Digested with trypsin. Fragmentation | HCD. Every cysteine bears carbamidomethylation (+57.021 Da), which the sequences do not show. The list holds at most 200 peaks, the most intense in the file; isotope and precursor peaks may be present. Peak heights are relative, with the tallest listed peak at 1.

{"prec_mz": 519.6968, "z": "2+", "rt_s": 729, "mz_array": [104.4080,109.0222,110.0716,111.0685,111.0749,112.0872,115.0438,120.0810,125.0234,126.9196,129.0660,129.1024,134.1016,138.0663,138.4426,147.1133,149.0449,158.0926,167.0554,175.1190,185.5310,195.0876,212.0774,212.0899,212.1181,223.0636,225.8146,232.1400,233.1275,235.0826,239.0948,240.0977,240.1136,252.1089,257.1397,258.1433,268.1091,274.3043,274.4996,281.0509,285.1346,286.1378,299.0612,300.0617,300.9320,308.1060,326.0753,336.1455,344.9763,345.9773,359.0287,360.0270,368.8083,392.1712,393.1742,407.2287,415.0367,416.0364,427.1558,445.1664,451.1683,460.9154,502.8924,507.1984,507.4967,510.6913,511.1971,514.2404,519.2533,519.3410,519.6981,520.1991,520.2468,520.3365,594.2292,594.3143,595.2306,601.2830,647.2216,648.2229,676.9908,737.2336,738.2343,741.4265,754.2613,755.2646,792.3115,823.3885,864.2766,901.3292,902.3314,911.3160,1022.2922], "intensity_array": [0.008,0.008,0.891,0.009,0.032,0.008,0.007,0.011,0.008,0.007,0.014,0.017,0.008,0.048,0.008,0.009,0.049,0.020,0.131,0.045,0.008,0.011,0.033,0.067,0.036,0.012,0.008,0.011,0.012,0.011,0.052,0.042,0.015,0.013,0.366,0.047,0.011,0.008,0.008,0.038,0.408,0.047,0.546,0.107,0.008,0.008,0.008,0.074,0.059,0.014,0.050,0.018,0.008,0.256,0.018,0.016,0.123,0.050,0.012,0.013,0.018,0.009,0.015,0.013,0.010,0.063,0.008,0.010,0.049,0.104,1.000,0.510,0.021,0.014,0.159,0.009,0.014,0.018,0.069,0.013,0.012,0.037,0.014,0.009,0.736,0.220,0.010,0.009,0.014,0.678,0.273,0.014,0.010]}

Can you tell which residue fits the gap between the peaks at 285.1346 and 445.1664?
The step is 160.0318; cysteine (C) with carbamidomethylation has residue mass 160.0306 and matches it.

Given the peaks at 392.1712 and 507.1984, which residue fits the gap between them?
Here the gap is 115.0272, a match for aspartate (D) with its residue mass of 115.0269.

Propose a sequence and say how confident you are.
HFCSDCGR
Match confidence: near certain

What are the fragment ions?
prec(2+) 519.6981, imm H 110.0716, y6 754.2613, y7 901.3292, prec(2+)+i 520.1991, b2 285.1346, a2 257.1397, y7+i 902.3314, y3 392.1712, y6+i 755.2646, y5 594.2292, b5 647.2216, prec-H2O(2+) 510.6913, a2+i 258.1433, b2+i 286.1378, y1 175.1190, y6-NH3 737.2336, imm H+i 111.0749, y1-NH3 158.0926, y7(2+) 451.1683, y3+i 393.1742, y5+i 595.2306, y6-NH3+i 738.2343, b7 864.2766, b5+i 648.2229, y4 507.1984, b3 445.1664, b3-H2O 427.1558, imm F 120.0810, y2 232.1400, prec-H2O(2+)+i 511.1971, internal FC 308.1060, imm R-NH3 112.0872

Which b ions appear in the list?
b2, b3, b5 and b7.

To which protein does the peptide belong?
Zinc finger protein 446 (ZNF446, Q9NWS9), residues 423 to 430.

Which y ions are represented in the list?
y1, y2, y3, y4, y5, y6 and y7.